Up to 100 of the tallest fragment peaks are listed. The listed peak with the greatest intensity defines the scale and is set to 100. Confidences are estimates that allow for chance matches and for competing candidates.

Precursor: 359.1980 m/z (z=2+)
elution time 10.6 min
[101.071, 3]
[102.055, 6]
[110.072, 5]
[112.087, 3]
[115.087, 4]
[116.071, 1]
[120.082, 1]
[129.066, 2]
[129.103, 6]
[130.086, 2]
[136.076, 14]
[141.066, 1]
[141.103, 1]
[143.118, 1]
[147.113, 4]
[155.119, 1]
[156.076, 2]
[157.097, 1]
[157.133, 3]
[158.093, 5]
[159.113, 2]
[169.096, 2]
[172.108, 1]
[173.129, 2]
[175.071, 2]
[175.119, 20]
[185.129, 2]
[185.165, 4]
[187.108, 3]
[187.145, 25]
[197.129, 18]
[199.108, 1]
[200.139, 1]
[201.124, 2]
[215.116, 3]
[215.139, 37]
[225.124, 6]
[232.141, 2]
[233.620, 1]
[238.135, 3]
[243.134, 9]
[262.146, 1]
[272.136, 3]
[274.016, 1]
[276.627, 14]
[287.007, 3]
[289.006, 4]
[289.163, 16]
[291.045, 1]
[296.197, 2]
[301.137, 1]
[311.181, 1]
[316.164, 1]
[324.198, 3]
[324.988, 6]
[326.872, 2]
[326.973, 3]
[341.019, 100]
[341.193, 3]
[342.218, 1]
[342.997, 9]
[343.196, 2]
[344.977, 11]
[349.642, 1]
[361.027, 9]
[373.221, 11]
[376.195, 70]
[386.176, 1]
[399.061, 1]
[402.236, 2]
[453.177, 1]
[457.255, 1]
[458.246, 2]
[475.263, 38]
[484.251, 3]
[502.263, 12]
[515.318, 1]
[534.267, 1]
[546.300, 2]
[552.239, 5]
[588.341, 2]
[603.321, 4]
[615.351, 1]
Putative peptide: ELVSGGR
How sure: 0.99
Modified residues: none
Formula: C29H52N10O11
Error: -0.4 ppm
Explained intensity: 39%
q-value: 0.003
From protein: DNA replication licensing factor MCM7 (MCM7, P33993)
Protein's organism: Homo sapiens
Matched peaks:
102.055 a1
112.087 imm. R-NH3
158.093 y1-NH3
175.119 y1
215.116 y2-NH3
215.139 a2
225.124 b2-H2O
232.141 y2
238.135 y5++
243.134 b2
272.136 y3-NH3
289.163 y3
376.195 y4
457.255 y5-H2O
475.263 y5

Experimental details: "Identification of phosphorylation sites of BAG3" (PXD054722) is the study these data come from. Species: Homo sapiens. Experimental condition: strain: HEK293; material: cells; genotype: BAG3-FLAG + CaMKIIδ(D-S)-Myc overexpression; extract: anti-FLAG immunoprecipitate, BAG3 gel band, trypsin digest. Proteolysis was carried out with trypsin. Fragmentation by HCD; spectra measured on Q Exactive.